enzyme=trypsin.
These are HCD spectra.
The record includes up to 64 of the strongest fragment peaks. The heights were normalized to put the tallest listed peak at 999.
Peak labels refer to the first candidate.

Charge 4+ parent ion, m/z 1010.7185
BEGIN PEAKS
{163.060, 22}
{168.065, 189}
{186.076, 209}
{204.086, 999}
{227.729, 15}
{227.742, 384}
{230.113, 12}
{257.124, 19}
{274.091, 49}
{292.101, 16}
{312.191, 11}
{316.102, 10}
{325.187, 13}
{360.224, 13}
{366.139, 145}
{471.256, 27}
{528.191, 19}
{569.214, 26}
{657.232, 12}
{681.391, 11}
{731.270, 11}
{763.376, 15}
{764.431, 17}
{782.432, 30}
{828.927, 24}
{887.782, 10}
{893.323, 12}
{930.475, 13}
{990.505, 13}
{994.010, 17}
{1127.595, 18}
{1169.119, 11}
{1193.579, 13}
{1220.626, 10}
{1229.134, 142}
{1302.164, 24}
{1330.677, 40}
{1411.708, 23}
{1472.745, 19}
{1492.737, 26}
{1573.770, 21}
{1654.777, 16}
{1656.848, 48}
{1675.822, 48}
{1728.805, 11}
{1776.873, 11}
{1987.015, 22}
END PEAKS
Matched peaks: 763.38 y6 | 990.51 y8 | 1472.75 y13 | 1573.77 y14 | 471.26 b4 | 681.39 b6 | 782.43 b7 | 325.19 b3-H2O | 764.43 b7-H2O | 168.07 HexNAc-2H2O oxonium | 186.08 HexNAc-H2O oxonium | 204.09 HexNAc oxonium | 366.14 HexHexNAc oxonium | 528.19 Hex2HexNAc oxonium | 1127.60 Y0^2 | 1229.13 Y1^2 | 1330.68 Y2^2 | 1411.71 Y3^2 | 1492.74 Y4^2 | 230.11 internal TQ | 257.12 internal QQ | 312.19 internal PLT
Putative peptide: ITQQPLTPASQVNLTC[Carbamidomethyl]QVQK carrying about 1785 Da of N-glycan of unsettled composition, taking the precursor as the M+1 isotope peak [0.90]
Observed mass: 4038.845 Da